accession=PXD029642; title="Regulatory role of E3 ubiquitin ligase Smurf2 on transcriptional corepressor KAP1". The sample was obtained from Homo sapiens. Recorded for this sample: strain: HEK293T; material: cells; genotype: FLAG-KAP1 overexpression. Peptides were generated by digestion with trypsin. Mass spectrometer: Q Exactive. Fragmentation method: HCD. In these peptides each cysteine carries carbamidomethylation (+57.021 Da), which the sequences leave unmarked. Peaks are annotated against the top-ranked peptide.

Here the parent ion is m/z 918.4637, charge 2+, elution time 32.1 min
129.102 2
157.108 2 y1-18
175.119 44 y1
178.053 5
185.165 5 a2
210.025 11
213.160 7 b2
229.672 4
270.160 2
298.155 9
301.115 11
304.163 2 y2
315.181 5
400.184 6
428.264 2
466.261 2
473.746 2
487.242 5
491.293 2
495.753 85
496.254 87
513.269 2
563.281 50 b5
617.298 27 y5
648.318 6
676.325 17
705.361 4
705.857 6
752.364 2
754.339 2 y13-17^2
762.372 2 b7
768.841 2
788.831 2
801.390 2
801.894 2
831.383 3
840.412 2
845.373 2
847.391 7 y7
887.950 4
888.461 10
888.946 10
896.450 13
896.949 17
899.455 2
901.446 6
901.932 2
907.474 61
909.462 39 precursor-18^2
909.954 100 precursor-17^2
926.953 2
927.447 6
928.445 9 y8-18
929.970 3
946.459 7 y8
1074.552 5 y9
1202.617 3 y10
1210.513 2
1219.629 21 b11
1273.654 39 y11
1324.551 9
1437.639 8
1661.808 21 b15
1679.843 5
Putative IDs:
1. VLVNDAQKVTEGQQER + a sodium ion in place of a proton (+21.982 Da) (site open) 0.90
Protein: Transcription intermediary factor 1-beta (TRIM28, Q13263) | Organism: Homo sapiens | Neutral mass: 1834.913 Da